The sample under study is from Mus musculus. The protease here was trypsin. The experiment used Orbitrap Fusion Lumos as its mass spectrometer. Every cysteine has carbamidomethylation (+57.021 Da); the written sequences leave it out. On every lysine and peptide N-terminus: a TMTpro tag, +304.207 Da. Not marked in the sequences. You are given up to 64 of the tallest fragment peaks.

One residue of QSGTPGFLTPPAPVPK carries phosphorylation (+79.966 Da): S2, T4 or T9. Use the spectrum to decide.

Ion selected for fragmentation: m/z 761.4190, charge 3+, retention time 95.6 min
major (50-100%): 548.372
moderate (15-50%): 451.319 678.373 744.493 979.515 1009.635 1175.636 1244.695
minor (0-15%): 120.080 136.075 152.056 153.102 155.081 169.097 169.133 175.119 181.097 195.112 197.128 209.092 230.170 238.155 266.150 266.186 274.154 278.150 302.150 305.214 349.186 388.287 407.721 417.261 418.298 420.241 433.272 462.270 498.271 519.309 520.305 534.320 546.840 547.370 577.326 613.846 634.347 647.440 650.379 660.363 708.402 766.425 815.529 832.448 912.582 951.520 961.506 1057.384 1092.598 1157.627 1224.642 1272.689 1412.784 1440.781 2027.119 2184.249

The modification must be on T9, not on T4, to fit b4 at 678.373, b6 at 832.448 and b7 at 979.515. The evidence from b4 at 678.373, b6 at 832.448 and b7 at 979.515 fits T9 and not S2. Position of the modification: T9. Written out: QSGTPGFLT(+79.97)PPAPVPK.

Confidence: 99%
Peak labels: 120.080 = immonium F; 155.081 = int(PG); 169.097 = int(PA); 169.133 = int(PV-CO); 195.112 = int(PP); 197.128 = int(PV); 266.150 = int(PPA); 302.150 = int(PGF); 305.214 = tag ion; 433.272 = b1; 451.319 = y1; 462.270 = int(PPAPV); 520.305 = b2; 546.840 = y8-H3PO4^2+; 548.372 = y2; 577.326 = b3; 647.440 = y3; 650.379 = a4; 660.363 = b4-H2O; 678.373 = b4; 744.493 = y4; 815.529 = y5; 832.448 = b6; 912.582 = y6; 951.520 = a7; 961.506 = b7-H2O; 979.515 = b7; 1009.635 = y7; 1092.598 = b8; 1175.636 = b9-H3PO4; 1272.689 = b10-H3PO4; 1440.781 = b12-H3PO4